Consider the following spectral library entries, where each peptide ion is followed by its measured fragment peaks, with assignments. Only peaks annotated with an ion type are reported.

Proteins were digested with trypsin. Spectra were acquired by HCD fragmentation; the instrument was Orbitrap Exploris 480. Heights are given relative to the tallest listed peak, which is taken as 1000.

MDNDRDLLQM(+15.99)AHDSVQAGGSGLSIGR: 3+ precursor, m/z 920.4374
1319.5800 | 145 b_11
1303.6592 | 332 y_14
1188.6312 | 300 y_13
1002.5390 | 582 y_11
979.4477 | 153 b_17++ M+1
978.9398 | 115 b_17++
973.4539 | 195 b_8
943.4140 | 307 b_16++
914.4386 | 291 precursor-H2O+++
899.1049 | 1000 precursor-CH4SO+++
884.9307 | 69 y_18-H2O++
879.3908 | 130 b_15++
874.4799 | 453 y_10
870.3824 | 191 b_15-H2O++
829.8591 | 309 b_14++
820.8640 | 131 b_14-H2O++
803.4396 | 484 y_9
786.3356 | 361 b_13++
756.3831 | 85 y_16++
747.2621 | 62 b_6
746.4201 | 113 y_8
728.8238 | 114 b_12++
720.8694 | 228 y_15++
602.3602 | 60 y_6
201.1242 | 63 int LS
175.1203 | 88 y_1
173.1290 | 60 int LS-CO
110.0723 | 154 imm. H
101.0715 | 55 imm. Q
ID confidence: 95%

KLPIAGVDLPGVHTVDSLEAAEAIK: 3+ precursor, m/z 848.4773
1636.8666 | 157 y_16
1383.7180 | 169 y_13
1246.6455 | 181 y_12
1151.6274 | 457 y_23++
1145.6072 | 174 y_11
1142.6274 | 153 b_23++
1103.0975 | 149 y_22++
1046.5542 | 827 y_10
1011.0419 | 293 y_20++
1007.0621 | 96 b_20++
982.5218 | 108 y_19++
932.9872 | 230 y_18++
931.5078 | 96 y_9
875.4786 | 331 y_17++
842.4673 | 97 precursor-H2O+++
818.9362 | 341 y_16++
809.9290 | 91 y_16-H2O++
768.0847 | 622 y_23+++
692.3561 | 192 y_13++
683.3596 | 77 y_13-H2O++
553.3019 | 162 int PIAGVD
452.3242 | 82 b_4
331.2369 | 113 y_3
282.1827 | 162 b_6-NH3++
260.2007 | 89 y_2
242.1880 | 155 b_2
224.1761 | 105 b_2-H2O
211.1463 | 277 int LP
183.1505 | 407 int LP-CO
147.1134 | 169 y_1
129.1028 | 1000 y_1-H2O
110.0724 | 206 imm. H
102.0559 | 73 imm. E
101.1077 | 66 a_1
ID confidence: 99%